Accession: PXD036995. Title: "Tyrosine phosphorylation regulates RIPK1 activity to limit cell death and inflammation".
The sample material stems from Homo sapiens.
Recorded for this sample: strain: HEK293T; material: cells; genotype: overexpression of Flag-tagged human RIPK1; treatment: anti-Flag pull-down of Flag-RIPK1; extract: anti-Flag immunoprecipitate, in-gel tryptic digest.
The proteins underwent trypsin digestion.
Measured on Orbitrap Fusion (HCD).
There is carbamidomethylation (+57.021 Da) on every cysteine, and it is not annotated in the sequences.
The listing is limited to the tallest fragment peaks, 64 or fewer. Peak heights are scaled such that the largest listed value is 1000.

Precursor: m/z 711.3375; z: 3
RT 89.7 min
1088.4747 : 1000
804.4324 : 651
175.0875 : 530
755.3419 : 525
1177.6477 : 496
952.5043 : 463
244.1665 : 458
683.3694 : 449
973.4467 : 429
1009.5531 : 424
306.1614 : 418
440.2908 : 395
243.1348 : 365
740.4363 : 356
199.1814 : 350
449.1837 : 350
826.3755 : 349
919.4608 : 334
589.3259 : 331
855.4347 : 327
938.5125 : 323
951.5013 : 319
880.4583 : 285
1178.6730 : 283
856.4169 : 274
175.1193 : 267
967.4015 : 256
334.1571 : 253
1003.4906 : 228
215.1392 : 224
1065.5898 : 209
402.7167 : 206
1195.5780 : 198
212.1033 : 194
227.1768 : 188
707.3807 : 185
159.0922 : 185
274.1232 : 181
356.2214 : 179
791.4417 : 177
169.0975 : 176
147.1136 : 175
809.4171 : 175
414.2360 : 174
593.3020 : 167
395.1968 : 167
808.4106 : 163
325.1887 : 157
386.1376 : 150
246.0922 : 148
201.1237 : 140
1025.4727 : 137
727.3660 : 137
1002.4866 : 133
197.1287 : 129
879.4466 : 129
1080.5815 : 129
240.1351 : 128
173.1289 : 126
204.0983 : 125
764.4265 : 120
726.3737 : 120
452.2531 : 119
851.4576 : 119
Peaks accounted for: y1 +K at 147.11 | y3 +TM(ox) at 395.20 | y6 +AQI at 707.38 | y7 +P at 804.43 | y7++ at 402.72 | y8 +D at 919.46 | b2 +LC at 274.12 | b8 at 967.40 | y7-CH4SO at 740.44
Suggested sequence: LCYGLNMDFVDPAQITM(ox)K
Probability correct: 90%
Chemical formula: C93H146N22O29S3; Precursor error: +5.6 ppm; Explained intensity: 15%; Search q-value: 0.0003; Species: Homo sapiens; Residues the ladder does not order: L1-C2, Y3-D8, F9-V10, A13-I15, T16-M17